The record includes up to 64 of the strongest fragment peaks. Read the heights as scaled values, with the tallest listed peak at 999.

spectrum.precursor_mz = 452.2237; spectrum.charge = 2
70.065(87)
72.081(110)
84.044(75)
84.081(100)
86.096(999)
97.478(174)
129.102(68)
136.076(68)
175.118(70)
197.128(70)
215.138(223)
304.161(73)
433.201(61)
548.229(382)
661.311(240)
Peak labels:
- imm(L/I), 86.096
- y4, 548.229
- y5, 661.311
- a2, 215.138
- imm(E-H2O), 84.044
- y2, 304.161
- y1, 175.118
- y3, 433.201
Possible identities:
1. ELLDEER (prob. 50%)
2. EILDEER (prob. 50%)
The sequence fits with Ile and with Leu.

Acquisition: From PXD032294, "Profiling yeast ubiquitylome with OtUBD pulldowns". Sampled organism(s): Saccharomyces cerevisiae. Conditions of this sample: material: whole cell lysate, affinity pulldown eluate; medium: YPD; time: mid-exponential phase. Digestion of the proteins employed trypsin. Acquisition was done on Q Exactive.